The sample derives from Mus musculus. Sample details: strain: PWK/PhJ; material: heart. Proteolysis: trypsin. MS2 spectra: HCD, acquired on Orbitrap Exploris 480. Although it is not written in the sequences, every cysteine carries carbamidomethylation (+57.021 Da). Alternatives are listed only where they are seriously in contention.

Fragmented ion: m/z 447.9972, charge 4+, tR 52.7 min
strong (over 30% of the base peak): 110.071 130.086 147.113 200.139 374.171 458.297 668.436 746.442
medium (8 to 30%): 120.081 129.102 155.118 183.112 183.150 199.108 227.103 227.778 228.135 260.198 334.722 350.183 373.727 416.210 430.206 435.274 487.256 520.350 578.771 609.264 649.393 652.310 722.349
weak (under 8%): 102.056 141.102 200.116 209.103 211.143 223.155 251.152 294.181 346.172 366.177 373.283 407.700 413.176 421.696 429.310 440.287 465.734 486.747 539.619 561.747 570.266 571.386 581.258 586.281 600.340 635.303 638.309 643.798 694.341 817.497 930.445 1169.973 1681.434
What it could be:
1. LNEDHLLHAPEFIIK (prob. 99%)
Precursor error: +1.5 ppm; Matched intensity: 59%; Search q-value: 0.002; Protein: Myomesin-1 (Myom1, Q62234); Position in protein: 249-263; Neutral mass: 1787.960 Da
Fragment assignments: 200.139 -> a2+, 110.071 -> immonium H, 147.113 -> y1+, 130.086 -> y1-NH3+, 374.171 -> int. PEF, 746.442 -> y6+, 129.102 -> y1-H2O+, 373.727 -> y6++, 120.081 -> immonium F, 260.198 -> y2+, 487.256 -> int. PEFI, 227.103 -> int. PE, 722.349 -> b6+, 228.135 -> b2+, 609.264 -> b5+, 520.350 -> y4+, 199.108 -> int. PE-CO, 435.274 -> int. LLHA, 649.393 -> y5+, 486.747 -> b8++, 600.340 -> int. PEFII, 209.103 -> int. HA, 102.056 -> immonium E, 223.155 -> int. HL-CO, 373.283 -> y3+, 366.177 -> int. DHL, 251.152 -> int. HL